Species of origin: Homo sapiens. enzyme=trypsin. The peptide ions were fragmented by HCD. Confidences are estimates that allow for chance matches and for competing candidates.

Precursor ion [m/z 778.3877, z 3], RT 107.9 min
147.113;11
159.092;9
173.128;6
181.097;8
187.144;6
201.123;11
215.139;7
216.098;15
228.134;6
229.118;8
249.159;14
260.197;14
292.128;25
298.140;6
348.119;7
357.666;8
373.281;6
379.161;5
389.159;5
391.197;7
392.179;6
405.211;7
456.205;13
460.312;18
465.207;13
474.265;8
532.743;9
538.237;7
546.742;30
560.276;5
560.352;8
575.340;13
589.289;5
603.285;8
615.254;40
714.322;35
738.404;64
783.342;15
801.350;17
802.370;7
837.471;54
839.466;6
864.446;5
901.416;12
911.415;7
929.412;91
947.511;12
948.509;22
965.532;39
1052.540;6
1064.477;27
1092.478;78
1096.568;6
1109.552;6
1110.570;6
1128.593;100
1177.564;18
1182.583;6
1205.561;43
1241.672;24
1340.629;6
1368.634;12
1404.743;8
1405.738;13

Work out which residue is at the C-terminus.
Lysine, K.

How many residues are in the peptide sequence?
It contains 19 residues.

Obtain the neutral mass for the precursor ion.
Neutral mass = 3 × (m/z − 1.00728) = 2332.141 Da.

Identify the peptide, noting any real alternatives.
C[Carbamidomethyl]R[Deamidated]APEVSQYIYQVYDSILK (probable, 85%); or C[Carbamidomethyl]RAPEVSQ[Deamidated]YIYQVYDSILK (unlikely, 15%)

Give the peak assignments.
147.11 = y1, 173.13 = int(SI-28), 187.14 = y3^2, 201.12 = int(SI), 216.10 = int(SQ), 228.13 = int(QV), 229.12 = int(EV), 260.20 = y2, 292.13 = int(QY), 298.14 = int(APE), 357.67 = b6^2, 373.28 = y3, 379.16 = int(SQY), 389.16 = b3, 391.20 = int(YQV), 392.18 = b7-18^2, 405.21 = int(QYI), 456.21 = b8-18^2, 460.31 = y4, 465.21 = b8^2, 474.27 = y8-18^2, 546.74 = b9^2, 575.34 = y5, 603.29 = b10^2, 615.25 = b5, 714.32 = b6, 738.40 = y6, 783.34 = b7-18, 801.35 = b7, 837.47 = y7, 901.42 = a8, 929.41 = b8, 947.51 = y8-18, 948.51 = y8-17, 965.53 = y8, 1064.48 = a9, 1092.48 = b9, 1110.57 = y9-18, 1128.59 = y9, 1177.56 = a10, 1205.56 = b10, 1241.67 = y10, 1340.63 = a11, 1368.63 = b11, 1404.74 = y11, 1405.74 = y11 isotope

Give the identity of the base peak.
The identity of the m/z 1128.593 peak is y9: the last 9 residues (YQVYDSILK), charge 1+.

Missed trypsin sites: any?
None present.

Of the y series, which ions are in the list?
y1, y2, y3, y4, y5, y6, y7, y8, y9, y10 and y11.

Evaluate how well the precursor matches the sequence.
The calculated value is m/z 778.3876, and the resulting error is +0.1 ppm.